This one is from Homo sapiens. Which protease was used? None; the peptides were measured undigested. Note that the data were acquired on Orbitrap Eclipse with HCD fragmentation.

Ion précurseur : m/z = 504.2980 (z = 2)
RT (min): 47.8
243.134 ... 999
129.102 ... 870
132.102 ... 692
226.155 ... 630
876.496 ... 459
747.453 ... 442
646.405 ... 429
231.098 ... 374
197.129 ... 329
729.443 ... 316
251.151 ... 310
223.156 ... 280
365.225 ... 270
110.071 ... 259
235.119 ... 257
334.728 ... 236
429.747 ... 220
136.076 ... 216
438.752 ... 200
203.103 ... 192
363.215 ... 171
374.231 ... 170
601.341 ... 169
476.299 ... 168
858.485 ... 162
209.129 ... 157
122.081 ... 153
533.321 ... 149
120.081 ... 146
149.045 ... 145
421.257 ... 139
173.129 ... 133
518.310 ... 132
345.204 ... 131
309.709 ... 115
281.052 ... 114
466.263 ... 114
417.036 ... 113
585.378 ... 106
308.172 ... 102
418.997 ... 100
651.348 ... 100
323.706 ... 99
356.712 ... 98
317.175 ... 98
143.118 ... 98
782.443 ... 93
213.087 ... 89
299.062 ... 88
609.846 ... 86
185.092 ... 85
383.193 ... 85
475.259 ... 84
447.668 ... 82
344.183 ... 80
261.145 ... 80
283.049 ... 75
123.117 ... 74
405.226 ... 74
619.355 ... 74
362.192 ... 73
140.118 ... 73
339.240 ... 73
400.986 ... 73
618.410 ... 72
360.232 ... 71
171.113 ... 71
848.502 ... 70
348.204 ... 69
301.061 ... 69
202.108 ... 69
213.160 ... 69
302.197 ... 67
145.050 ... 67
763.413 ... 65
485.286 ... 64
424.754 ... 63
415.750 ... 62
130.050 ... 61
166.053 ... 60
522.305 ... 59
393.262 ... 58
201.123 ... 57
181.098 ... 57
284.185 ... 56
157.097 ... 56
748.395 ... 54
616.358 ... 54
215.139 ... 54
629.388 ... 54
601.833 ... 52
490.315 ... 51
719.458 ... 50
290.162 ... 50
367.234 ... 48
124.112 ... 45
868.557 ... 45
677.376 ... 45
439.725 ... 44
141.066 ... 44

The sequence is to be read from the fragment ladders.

For precursor m/z 504.2980 and charge 2+: neutral mass 1006.581 Da.

Series: y; read from: C-terminus; start: water plus a proton (19.018):
y1 132.102: +113.084 = L/I
y2 261.145: +129.043 = E
y3 362.192: +101.047 = T
y ion 782.443: +420.251 = a gap (residues unknown)
MH+ exceeds the last y ion by 225.15, corresponding to a gap (could be K + P, in either order)

The b series goes from the N-terminus, and its starting value is a proton (1.007):
b2 226.155: +225.148 = a gap (could be K + P, in either order)
b3 363.215: +137.060 = H
b4 476.299: +113.084 = L/I
b5 533.321: +57.022 = G
b6 646.405: +113.084 = L/I
b7 747.453: +101.048 = T
b8 876.496: +129.043 = E
Interval from the last b ion to the full peptide (MH+ less H2O): 113.08 = L/I

These singly charged ions give only part of the sequence: [225.148 Da]HLGLTEL. Any L could be I.

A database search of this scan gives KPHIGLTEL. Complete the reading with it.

225.148 Da is KP, whose residues add up to 225.148.
The whole peptide comes to 1006.581 Da, against 1006.581 measured.

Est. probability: 99%
Peaks accounted for:
mz,ion
243.134,y2-H2O
132.102,y1
226.155,b2
876.496,b8
747.453,b7
646.405,b6
231.098,internal-TE
197.129,internal-LT-H2O
729.443,b7-H2O
251.151,internal-HI
223.156,internal-HI-CO
365.225,b7-H2O 2+
110.071,immonium H
235.119,internal-PH
429.747,b8-H2O 2+
438.752,b8 2+
203.103,internal-TE-CO
363.215,b3
374.231,b7 2+
476.299,b4
858.485,b8-H2O
209.129,b2-NH3
533.321,b5
421.257,internal-HIGL
518.310,internal-PHIGL
345.204,b3-H2O
308.172,internal-HIG
323.706,b6 2+
143.118,internal-IG-CO
782.443,y7
213.087,internal-TE-H2O
344.183,y3-H2O
261.145,y2
405.226,internal-PHIG
619.355,internal-PHIGLT
362.192,y3
618.410,a6
171.113,internal-IG
848.502,a8
348.204,internal-PHI
215.139,internal-LT
719.458,a7